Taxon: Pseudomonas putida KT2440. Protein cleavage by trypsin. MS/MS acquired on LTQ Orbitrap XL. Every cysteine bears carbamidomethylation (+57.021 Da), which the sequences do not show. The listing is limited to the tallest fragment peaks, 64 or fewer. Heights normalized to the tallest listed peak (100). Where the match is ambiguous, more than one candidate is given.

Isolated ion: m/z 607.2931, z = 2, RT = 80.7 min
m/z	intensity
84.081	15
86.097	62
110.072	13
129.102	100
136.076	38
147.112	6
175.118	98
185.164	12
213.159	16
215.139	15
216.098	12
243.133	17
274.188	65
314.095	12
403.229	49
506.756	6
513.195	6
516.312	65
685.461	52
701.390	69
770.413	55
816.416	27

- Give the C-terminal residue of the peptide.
  Arginine [R].

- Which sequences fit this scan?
  [-17.0265]-QATNDGQLEVR 99%

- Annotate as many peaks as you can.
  {"y1": 175.118, "y2": 274.188, "y3": 403.229, "y4": 516.312, "y6": 701.390, "y7": 816.416, "b5": 513.195, "int. LE-CO": 215.139, "int. TN": 216.098, "int. LE": 243.133, "immonium L/I": 86.097}

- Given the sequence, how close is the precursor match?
  The m/z calculates to 607.2940, so the error is -1.5 ppm.

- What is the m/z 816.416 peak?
  At m/z 816.416 the ion is y7, which denotes the last 7 residues (DGQLEVR), charge 1+.